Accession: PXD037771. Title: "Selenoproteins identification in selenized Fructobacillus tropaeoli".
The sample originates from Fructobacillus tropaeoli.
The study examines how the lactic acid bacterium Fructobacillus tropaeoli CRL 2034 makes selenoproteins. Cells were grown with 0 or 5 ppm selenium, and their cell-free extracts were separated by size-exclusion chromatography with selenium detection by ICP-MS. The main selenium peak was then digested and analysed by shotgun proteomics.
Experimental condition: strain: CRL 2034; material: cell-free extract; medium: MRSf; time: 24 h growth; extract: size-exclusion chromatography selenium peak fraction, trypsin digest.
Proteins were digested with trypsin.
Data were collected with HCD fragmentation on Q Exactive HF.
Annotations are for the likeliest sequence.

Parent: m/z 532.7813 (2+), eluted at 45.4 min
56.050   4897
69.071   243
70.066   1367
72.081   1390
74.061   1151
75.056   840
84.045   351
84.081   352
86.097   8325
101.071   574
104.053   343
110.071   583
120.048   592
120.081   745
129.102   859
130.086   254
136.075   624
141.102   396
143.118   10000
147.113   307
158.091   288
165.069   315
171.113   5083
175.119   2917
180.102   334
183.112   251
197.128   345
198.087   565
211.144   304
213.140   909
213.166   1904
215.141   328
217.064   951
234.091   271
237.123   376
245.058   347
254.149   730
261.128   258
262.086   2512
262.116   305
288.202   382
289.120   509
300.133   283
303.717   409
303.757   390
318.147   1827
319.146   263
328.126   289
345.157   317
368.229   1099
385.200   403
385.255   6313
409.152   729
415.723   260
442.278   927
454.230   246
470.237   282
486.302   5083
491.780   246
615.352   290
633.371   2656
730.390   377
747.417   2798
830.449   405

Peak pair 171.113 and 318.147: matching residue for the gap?
For a gap of 147.034, the match is methionine (M) with oxidation, with residue mass 147.035.

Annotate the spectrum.
175.119 = y1, 288.202 = y2, 385.255 = y3, 486.302 = y4, 633.371 = y5, 747.417 = y6, 171.113 = b2, 318.147 = b3, 158.091 = y1-NH3, 368.229 = y3-NH3, 730.390 = y6-NH3, 830.449 = y7-CH4SO, 254.149 = b3-CH4SO, 300.133 = b3-H2O, 143.118 = a2, 211.144 = int. PL, 234.091 = int. M(ox)N-CO, 261.128 = int. IM(ox), 262.086 = int. M(ox)N, 262.116 = int. NF, 409.152 = int. M(ox)NF, 70.066 = imm P, 74.061 = imm T, 86.097 = imm L/I, 104.053 = imm M, 120.081 = imm F

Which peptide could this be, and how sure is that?
GIM(ox)NFTPLR
Chance of being right: 0.99